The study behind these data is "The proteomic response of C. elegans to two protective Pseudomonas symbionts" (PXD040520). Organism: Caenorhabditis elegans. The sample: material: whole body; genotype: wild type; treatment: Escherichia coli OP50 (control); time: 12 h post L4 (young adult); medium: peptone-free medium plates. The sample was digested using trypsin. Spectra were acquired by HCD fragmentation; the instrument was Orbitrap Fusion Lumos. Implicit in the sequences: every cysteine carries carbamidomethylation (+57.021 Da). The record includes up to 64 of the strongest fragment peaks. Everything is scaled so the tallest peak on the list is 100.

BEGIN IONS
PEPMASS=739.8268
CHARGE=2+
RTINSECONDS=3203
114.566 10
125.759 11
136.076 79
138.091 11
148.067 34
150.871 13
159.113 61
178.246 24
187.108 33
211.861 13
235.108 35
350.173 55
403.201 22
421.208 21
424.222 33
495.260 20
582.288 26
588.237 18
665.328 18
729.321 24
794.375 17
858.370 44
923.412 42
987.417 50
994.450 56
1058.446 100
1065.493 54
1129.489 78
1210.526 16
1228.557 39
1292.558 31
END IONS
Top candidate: SVYAAEEM[+15.9949]SAGGYK
Probability correct: 0.99
Mods: oxidation on M8 | Error: -0.3 ppm | Bonds covered: 9 of 13 | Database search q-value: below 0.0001 | From protein: Cysteine-rich protein 1 (mlp-1, Q9GP96) | Protein's organism: Caenorhabditis elegans | Measured neutral mass: 1477.639 Da
Labelled peaks: 136.076: Y immonium, 159.113: a2, 187.108: b2, 235.108: internal YA, 350.173: b3, 403.201: b4-H2O, 421.208: b4, 424.222: y4, 495.260: y5, 582.288: y6, 665.328: y7-CH4SO, 729.321: y7, 794.375: y8-CH4SO, 858.370: y8, 923.412: y9-CH4SO, 987.417: y9, 994.450: y10-CH4SO, 1058.446: y10, 1065.493: y11-CH4SO, 1129.489: y11, 1228.557: y12-CH4SO, 1292.558: y12